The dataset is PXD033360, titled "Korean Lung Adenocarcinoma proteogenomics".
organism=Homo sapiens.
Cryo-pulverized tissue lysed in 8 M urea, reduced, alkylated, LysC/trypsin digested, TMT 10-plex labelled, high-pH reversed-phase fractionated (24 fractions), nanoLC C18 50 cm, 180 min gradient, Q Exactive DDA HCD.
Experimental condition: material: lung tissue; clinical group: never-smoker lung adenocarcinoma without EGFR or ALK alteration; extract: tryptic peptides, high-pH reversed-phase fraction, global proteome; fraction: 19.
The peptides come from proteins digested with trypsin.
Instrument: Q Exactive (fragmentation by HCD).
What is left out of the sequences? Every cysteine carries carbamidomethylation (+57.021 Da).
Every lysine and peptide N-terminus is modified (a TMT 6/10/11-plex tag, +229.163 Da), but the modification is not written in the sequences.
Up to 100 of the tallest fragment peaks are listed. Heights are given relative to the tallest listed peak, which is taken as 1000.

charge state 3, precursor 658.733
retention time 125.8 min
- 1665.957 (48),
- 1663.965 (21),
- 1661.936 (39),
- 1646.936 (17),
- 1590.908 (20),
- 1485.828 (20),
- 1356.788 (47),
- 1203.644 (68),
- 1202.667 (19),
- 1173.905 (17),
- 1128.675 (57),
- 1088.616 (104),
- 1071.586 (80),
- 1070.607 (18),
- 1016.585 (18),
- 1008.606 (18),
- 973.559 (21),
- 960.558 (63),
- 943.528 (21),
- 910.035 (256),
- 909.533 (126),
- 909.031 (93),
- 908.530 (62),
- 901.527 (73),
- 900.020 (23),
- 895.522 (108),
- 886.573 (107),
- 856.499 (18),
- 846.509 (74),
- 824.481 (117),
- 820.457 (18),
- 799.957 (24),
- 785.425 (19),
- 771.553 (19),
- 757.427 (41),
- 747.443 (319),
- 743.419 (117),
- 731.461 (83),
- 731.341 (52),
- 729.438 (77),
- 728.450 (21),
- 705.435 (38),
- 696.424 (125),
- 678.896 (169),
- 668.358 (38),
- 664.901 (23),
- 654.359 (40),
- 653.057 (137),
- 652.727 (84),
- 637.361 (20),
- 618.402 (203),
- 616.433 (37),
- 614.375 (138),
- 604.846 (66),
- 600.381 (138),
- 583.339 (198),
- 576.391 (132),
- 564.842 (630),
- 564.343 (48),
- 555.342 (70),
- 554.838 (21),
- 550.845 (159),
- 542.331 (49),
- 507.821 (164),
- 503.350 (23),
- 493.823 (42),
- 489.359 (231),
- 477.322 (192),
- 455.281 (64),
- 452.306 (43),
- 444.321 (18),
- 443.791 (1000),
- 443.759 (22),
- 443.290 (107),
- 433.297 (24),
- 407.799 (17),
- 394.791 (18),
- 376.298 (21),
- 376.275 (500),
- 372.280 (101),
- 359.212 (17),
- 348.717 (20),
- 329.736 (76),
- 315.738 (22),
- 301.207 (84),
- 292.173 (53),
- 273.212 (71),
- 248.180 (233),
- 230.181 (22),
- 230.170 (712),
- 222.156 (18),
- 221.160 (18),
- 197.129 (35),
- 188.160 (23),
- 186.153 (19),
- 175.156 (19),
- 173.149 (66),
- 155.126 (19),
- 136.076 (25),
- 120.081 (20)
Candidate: AKIDQNVEELK
ID confidence: 0.99
Modified residues: only the fixed ones
Intensity explained: 58%
Bonds covered: 10 of 10
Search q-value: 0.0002
Protein match: Apolipoprotein A-IV (APOA4, P06727)
Order taken from the database: none
Fragment matches:
- 230.170: whole tag
- 273.212: a1
- 301.207: b1
- 329.736: b2^2
- 376.275: y1
- 443.791: b4^2
- 489.359: y2
- 507.821: b5^2
- 564.842: b6^2
- 614.375: b7^2
- 618.402: y3
- 652.727: precursor-H2O^3
- 653.057: precursor-NH3^3
- 678.896: b8^2
- 729.438: y4-H2O
- 743.419: b9^2
- 747.443: y4
- 771.553: b3
- 799.957: b10^2
- 846.509: y5
- 886.573: b4
- 943.528: y6-NH3
- 960.558: y6
- 1070.607: y7-H2O
- 1071.586: y7-NH3
- 1088.616: y7
- 1128.675: b6
- 1203.644: y8
- 1356.788: b8
- 1485.828: b9